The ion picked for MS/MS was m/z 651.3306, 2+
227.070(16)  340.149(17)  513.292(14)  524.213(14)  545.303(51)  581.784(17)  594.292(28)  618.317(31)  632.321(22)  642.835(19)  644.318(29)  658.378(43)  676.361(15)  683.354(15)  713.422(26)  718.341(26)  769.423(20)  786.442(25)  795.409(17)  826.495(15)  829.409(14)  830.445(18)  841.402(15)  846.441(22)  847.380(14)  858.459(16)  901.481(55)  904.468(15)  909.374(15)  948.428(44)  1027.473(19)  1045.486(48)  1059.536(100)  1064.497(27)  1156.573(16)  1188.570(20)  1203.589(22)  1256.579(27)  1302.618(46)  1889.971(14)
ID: LESADQLAEAVR, probability 0.90
Modifications: none
Molecular formula: C54H92N16O21
Calculated mass: 1300.6623 Da
Precursor mass error: -12.0 ppm
Explained intensity: 32%
Protein: eEF1A lysine and N-terminal methyltransferase (Mettl13, Q91YR5)
Position in protein: 236-247
Organism: Mus musculus
Neutral mass: 1300.647 Da
Residues the ladder does not order: S3-A4, A8-R12
Marked peaks: 1059.536 (y10), 901.481 (y8), 545.303 (y5), 658.378 (y6), 786.442 (y7), 769.423 (y7-NH3), 1188.570 (y11), 642.835 (p-NH3 2+)

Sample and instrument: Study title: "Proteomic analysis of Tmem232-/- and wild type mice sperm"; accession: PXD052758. Organism: Mus musculus. Conditions of this sample: material: sperm from caudal epididymis; time: 8 weeks old; multiplexed genotypes: Tmem232 knockout and wild type. Peptides were produced with trypsin as the protease. Mass spectrometer: timsTOF Pro. Processing: isotope clusters collapsed and converted to charge 1; other peaks left as measured.